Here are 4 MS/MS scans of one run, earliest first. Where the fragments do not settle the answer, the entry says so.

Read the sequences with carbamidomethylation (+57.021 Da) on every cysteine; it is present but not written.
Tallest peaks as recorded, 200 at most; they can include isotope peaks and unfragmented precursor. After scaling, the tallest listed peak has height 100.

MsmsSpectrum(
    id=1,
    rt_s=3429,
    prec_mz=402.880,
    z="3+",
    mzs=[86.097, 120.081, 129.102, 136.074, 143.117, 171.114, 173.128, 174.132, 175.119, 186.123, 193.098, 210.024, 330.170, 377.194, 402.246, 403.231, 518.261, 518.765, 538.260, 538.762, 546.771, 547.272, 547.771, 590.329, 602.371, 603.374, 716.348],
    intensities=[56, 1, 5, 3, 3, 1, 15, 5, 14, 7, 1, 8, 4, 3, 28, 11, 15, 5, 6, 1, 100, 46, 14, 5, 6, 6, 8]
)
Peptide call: LGYRPNQMAR at M+1
Confidence: very high
Cleavages seen: 5 of 9; Organism: Pseudomonas putida; Neutral mass: 1205.618 Da (M+1 peak); Order taken from the database: Y3-R4, P5-Q7, M8-A9
Matched peaks:
175.12 → y1
377.19 → y3
716.35 → y6
518.26 → y8++
546.77 → y9++
171.11 → b2
538.26 → y9-NH3++
143.12 → a2
86.10 → immonium L/I
136.07 → immonium Y
518.77 → y8++ isotope
538.76 → y9-NH3++ isotope
547.27 → y9++ isotope
547.77 → y9++ 2nd isotope

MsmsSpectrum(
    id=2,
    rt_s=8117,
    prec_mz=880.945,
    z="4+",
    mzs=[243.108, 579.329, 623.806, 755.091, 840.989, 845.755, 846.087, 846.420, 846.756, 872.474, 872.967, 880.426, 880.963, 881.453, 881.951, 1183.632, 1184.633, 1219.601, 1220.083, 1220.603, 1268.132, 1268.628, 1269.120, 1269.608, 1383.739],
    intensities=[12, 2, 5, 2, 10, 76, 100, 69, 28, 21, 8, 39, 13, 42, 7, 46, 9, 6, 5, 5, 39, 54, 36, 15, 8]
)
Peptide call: GNALVGVNPYPPTMIGYNTHNQNPPRDLDKAR at M+1
Confidence: low
Neutral mass: 3519.751 Da (M+1 peak)
Matched peaks:
1219.60 → y21++
1268.13 → y22++
845.76 → y22+++
243.11 → b3
846.09 → y22+++ isotope
846.42 → y22+++ 2nd isotope
846.76 → y22+++ 3rd isotope
1268.63 → y22++ isotope
1269.12 → y22++ 2nd isotope

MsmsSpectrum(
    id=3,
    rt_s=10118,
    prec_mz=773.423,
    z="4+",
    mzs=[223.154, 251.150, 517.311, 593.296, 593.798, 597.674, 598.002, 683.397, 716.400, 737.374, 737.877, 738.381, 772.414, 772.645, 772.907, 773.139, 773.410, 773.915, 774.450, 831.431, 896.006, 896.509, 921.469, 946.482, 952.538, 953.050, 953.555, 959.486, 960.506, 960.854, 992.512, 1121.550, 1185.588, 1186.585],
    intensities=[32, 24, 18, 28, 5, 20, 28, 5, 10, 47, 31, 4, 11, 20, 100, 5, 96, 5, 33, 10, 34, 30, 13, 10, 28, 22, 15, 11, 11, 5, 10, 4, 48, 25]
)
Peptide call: QRLELQLPHLHPSIQLPEQDAQGTLAR at M+2
Confidence: high
Cleavages seen: 7 of 26; Organism: Pseudomonas putida; Neutral mass: 3089.663 Da (M+2 peak); Order taken from the database: Q1-H11, P12-Q15, P17-E18, A21-Q22, G23-R27
Matched peaks:
517.31 → y5
716.40 → y7
831.43 → y8
959.49 → y9
1185.59 → y11
593.30 → y11++
683.40 → b11++
896.01 → b15++
597.67 → b15+++
952.54 → b16++
223.15 → int. HL-CO
251.15 → int. HL
593.80 → y11++ isotope
896.51 → b15++ isotope
1186.59 → y11 isotope

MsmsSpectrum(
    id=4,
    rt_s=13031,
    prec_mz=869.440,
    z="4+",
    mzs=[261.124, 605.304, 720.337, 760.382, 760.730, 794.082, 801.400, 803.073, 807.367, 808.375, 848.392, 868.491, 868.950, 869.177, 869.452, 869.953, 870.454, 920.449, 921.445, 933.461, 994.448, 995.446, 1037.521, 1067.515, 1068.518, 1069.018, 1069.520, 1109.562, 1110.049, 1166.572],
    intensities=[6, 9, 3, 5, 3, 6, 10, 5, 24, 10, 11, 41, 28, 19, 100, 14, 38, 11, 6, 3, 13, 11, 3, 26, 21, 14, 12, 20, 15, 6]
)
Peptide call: EWRPPYNILLRDDKSYPYVFLSDGEFPR at M+2
Confidence: low
Neutral mass: 3473.731 Da (M+2 peak)
Matched peaks:
605.30 → y5
720.34 → y6
807.37 → y7
920.45 → y8
1067.52 → y9
1166.57 → y10
261.12 → int. PY
808.38 → y7 isotope
921.45 → y8 isotope
1068.52 → y9 isotope
1069.52 → y9 2nd isotope

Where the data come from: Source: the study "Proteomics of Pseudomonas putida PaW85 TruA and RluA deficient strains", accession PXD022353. In terms of species, the sample is from Pseudomonas putida KT2440. Sample conditions: strain: PaW85 (KT2440 isogenic); material: whole cells; genotype: truA deletion; medium: M9 glucose + casamino acids; time: mid-log phase. Proteolysis: trypsin. The peptides were measured on LTQ Orbitrap XL.